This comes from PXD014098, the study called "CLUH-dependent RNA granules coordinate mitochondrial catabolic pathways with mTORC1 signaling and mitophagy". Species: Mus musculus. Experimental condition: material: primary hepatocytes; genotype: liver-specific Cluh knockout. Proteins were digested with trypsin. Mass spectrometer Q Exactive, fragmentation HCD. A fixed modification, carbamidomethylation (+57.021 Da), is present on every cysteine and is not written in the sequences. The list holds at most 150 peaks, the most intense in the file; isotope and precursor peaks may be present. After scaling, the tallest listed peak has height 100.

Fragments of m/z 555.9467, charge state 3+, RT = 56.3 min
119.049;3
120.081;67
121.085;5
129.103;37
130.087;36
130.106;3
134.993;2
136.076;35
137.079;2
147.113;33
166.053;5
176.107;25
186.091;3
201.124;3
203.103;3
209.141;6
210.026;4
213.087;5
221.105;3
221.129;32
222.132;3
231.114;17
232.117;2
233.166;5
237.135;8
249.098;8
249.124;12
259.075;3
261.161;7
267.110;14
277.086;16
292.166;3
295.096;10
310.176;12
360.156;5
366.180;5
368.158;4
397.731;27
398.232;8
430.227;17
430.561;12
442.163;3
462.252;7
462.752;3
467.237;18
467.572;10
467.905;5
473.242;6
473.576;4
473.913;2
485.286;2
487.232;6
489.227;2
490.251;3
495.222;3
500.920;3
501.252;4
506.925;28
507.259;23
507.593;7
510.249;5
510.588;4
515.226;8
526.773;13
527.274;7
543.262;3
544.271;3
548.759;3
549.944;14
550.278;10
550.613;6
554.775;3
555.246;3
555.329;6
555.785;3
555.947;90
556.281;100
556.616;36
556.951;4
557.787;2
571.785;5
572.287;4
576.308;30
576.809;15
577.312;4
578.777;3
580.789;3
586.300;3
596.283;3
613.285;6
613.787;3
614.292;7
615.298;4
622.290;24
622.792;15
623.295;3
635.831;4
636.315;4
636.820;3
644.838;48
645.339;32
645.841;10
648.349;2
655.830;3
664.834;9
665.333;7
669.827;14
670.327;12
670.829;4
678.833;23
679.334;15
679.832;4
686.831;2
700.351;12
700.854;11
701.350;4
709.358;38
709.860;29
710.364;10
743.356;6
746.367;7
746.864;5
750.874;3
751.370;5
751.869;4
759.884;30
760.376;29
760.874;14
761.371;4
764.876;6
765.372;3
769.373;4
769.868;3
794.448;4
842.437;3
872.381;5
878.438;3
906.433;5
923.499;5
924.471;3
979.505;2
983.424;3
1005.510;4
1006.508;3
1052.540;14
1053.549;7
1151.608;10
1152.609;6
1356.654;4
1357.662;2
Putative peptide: FTEHVEEGRASLYK - 99%
Molecular formula: C74H112N20O24; Calculated mass: 1664.8158 Da; Precursor error: +1.5 ppm; Matched intensity: 80%; Cleavages seen: 11 of 13; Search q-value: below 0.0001; From protein: Flavin-containing monooxygenase 1 (Fmo1, P50285); Protein positions: 43-56; Taxon: Mus musculus; Observed mass: 1664.818 Da
Peak identities: imm. F = 120.081; imm. F M+1 = 121.085; y1-H2O = 129.103; y1-NH3 = 130.087; y1-H2O M+1 = 130.106; imm. Y = 136.076; imm. Y M+1 = 137.079; y1 = 147.113; internal SL = 201.124; internal HV-CO = 209.141; a2 = 221.129; a2 M+1 = 222.132; b2-H2O = 231.114; b2-H2O M+1 = 232.117; internal HV = 237.135; internal EH-H2O = 249.098; b2 = 249.124; internal EH = 267.110; y2-H2O = 292.166; y2 = 310.176; b3-H2O = 360.156; internal EHV = 366.180; internal TEH = 368.158; y7++ = 397.731; y7++ M+1 = 398.232; y11+++ = 430.227; y11+++ M+1 = 430.561; y8++ = 462.252; y8++ M+1 = 462.752; y12+++ = 473.242; y12+++ M+1 = 473.576; y12+++ M+2 = 473.913; a4 = 487.232; internal EHVE = 495.222; y13+++ = 506.925; y13+++ M+1 = 507.259; y13+++ M+2 = 507.593; b4 = 515.226; y9++ = 526.773; y9++ M+1 = 527.274; parent-H2O+++ = 549.944; parent-H2O+++ M+1 = 550.278; parent-H2O+++ M+2 = 550.613; parent+++ = 555.947; parent+++ M+1 = 556.281; parent+++ M+2 = 556.616; parent+++ M+3 = 556.951; y10++ = 576.308; y10++ M+1 = 576.809; y10++ M+2 = 577.312; b10++ = 578.777; a5 = 586.300; b5-H2O = 596.283; b11-H2O++ = 613.285; b11-H2O++ M+1 = 613.787; b5 = 614.292; b5 M+1 = 615.298; b11++ = 622.290; b11++ M+1 = 622.792; b11++ M+2 = 623.295; y11-H2O++ = 635.831; y11++ = 644.838; y11++ M+1 = 645.339; y11++ M+2 = 645.841; b12-H2O++ = 669.827; b12-H2O++ M+1 = 670.327; b12-H2O++ M+2 = 670.829; b12++ = 678.833; b12++ M+1 = 679.334; b12++ M+2 = 679.832; y12-H2O++ = 700.351; y12-H2O++ M+1 = 700.854; y12-H2O++ M+2 = 701.350; y12++ = 709.358; y12++ M+1 = 709.860; y12++ M+2 = 710.364; y13-H2O++ = 750.874; y13-H2O++ M+1 = 751.370; y13-H2O++ M+2 = 751.869; y13++ = 759.884; y7 = 794.448; b7 = 872.381; y8 = 923.499; y9 = 1052.540; y9 M+1 = 1053.549; y10 = 1151.608; y10 M+1 = 1152.609; b12 = 1356.654; b12 M+1 = 1357.662